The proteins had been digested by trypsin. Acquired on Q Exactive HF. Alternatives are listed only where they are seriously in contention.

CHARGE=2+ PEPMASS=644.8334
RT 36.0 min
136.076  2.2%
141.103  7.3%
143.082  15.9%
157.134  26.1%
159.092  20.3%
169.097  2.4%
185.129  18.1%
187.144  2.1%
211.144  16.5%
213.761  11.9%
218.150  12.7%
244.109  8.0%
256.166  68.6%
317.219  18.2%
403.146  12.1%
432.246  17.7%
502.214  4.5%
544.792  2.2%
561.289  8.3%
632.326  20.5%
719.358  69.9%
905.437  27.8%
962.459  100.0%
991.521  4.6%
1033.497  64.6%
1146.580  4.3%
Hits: no confident match